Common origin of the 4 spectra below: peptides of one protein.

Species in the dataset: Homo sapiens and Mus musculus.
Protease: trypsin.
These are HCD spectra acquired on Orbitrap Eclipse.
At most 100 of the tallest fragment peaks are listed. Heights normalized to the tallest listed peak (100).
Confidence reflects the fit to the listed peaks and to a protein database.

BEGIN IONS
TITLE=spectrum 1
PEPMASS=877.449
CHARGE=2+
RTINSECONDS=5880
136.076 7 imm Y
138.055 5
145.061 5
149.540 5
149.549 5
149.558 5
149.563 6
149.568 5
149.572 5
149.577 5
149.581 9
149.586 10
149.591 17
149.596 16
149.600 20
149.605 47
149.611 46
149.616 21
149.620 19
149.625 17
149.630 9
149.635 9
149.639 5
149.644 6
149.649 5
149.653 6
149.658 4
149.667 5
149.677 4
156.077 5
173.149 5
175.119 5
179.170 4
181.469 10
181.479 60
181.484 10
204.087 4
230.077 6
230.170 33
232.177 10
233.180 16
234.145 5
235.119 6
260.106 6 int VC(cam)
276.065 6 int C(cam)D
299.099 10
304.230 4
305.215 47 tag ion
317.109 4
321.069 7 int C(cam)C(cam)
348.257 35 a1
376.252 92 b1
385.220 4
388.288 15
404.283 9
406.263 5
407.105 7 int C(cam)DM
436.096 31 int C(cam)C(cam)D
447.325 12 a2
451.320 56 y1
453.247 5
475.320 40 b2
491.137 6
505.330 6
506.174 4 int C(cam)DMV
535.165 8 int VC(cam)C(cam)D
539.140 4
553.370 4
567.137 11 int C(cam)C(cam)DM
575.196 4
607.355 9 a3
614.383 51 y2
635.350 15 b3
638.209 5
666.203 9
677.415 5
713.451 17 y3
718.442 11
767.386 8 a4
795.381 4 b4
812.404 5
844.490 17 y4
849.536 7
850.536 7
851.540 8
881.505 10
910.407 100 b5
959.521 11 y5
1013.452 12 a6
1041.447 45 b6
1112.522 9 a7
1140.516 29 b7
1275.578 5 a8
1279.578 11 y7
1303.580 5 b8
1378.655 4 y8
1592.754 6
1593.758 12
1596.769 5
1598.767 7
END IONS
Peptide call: (tmtpro)-AVC(cam)C(cam)DMVYK(tmtpro) (confidence 0.99)

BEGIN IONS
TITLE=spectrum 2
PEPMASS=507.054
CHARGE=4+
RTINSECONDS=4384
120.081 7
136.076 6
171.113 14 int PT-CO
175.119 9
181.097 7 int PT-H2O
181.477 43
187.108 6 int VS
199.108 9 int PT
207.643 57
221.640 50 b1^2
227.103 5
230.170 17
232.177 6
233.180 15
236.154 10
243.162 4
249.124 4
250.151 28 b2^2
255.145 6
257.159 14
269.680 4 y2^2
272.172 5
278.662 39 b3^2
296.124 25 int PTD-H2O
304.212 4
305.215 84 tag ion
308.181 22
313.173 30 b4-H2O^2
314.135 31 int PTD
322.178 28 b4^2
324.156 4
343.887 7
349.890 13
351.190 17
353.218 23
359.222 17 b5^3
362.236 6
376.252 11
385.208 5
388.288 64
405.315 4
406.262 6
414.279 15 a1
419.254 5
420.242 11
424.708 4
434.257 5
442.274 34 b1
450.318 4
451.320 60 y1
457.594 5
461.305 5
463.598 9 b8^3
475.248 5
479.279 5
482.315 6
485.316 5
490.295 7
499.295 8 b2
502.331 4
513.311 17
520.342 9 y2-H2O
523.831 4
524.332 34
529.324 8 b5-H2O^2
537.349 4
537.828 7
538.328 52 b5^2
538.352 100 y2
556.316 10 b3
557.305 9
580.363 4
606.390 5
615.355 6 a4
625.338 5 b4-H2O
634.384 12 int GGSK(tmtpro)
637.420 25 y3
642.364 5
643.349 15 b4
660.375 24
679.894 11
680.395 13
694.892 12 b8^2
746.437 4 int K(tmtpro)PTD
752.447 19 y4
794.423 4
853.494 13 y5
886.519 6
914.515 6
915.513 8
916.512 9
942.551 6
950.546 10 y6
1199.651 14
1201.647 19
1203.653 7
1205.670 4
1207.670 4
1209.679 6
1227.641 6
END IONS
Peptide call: (tmtpro)-HGGSK(tmtpro)PTDVSK(tmtpro) (confidence 0.99)

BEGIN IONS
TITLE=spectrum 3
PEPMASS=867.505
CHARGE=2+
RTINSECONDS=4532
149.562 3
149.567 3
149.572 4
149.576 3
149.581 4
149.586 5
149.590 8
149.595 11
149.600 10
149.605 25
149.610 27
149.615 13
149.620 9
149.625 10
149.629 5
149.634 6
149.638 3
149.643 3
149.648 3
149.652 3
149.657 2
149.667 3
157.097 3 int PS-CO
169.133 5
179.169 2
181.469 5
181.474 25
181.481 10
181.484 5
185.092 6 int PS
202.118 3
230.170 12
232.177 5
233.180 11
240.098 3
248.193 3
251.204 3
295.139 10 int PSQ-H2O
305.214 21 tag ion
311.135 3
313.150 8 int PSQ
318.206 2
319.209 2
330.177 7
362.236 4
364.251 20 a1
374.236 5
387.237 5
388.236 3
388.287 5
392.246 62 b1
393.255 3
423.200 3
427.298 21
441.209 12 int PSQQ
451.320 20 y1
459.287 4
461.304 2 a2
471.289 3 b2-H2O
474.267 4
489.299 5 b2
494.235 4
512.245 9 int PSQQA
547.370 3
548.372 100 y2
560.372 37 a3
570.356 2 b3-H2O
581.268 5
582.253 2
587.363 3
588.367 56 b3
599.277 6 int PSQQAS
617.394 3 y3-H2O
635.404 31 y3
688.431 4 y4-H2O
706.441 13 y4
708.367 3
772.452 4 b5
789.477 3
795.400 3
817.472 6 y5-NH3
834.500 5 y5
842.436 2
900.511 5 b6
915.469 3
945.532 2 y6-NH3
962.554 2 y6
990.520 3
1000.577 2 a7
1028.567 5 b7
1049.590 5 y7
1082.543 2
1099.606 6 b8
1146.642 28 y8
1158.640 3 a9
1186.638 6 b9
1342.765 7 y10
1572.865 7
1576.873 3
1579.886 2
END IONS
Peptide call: (tmtpro)-SPVPSQQASPK(tmtpro) (confidence 0.99)

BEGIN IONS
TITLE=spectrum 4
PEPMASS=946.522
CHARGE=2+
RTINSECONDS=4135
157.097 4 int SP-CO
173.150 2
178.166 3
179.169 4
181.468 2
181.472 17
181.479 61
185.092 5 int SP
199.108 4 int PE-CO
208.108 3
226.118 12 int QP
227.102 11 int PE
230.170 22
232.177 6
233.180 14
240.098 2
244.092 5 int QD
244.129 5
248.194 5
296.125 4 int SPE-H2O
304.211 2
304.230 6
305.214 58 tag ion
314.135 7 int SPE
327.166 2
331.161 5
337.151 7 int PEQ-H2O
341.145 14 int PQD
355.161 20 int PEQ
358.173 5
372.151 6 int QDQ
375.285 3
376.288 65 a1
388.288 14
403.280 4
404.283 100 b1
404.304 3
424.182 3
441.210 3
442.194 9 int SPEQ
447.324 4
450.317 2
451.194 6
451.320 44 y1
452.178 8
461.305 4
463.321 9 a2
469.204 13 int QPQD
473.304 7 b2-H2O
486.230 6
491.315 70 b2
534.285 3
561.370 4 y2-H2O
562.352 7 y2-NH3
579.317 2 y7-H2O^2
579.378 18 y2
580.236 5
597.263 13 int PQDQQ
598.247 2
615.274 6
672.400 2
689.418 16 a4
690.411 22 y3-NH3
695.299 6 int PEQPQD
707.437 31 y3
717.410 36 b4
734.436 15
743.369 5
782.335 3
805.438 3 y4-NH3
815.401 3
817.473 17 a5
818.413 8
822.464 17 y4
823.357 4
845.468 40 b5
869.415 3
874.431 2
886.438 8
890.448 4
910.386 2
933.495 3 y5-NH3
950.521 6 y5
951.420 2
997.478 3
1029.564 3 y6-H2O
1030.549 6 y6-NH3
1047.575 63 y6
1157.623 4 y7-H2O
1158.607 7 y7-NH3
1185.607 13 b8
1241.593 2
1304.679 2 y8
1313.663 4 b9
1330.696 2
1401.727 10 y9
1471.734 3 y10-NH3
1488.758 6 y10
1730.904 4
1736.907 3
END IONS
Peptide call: (tmtpro)-VSPEQPQDQQK(tmtpro) (confidence 0.99)

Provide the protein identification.
Protein piccolo (Pclo, Q9QYX7, Mus musculus).